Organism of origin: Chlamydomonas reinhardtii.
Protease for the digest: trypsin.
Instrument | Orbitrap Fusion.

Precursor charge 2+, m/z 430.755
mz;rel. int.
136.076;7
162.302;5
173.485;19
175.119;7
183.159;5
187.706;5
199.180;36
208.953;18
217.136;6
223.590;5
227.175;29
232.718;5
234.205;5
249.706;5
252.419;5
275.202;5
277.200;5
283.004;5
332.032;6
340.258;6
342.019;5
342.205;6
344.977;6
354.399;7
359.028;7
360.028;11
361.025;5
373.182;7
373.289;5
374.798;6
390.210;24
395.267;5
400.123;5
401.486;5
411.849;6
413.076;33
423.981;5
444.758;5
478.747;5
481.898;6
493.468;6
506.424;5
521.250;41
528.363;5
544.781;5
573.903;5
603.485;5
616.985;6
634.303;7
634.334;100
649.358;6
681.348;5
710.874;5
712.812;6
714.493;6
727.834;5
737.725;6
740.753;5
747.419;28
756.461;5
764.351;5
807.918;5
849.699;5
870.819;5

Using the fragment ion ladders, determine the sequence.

With m/z 430.755 and charge 2+, the precursor has a neutral mass of 859.495 Da.

The y ladder begins at 19.018 (water plus a proton) and is read from the C-terminus:
y1 175.119: +156.101 = R
y ion 390.210: +215.091 = a mass that would fit N + T, or Q + S
y ion 521.250: +131.040 = M
y ion 634.334: +113.084 = L/I
y ion 747.419: +113.085 = L/I
Remainder from the last y ion to MH+: 113.08 = L/I

In the b series, reading runs from the N-terminus and begins at a proton (1.007):
b2 227.175: +226.168 = perhaps L/I + L/I
b3 340.258: +113.083 = L/I

That gives LLLM<gap 215.091>R; these steps do not settle the rest. L = Leu or Ile.

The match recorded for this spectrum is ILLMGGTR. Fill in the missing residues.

Gap 215.091 -> GGT (215.091)
Total: 859.495 Da calculated, 859.495 Da from the precursor.

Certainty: 98%
Assignments: 175.119 y1 | 199.180 a2 | 227.175 b2 | 340.258 b3 | 373.182 y4-NH3 | 390.210 y4 | 521.250 y5 | 634.334 y6 | 747.419 y7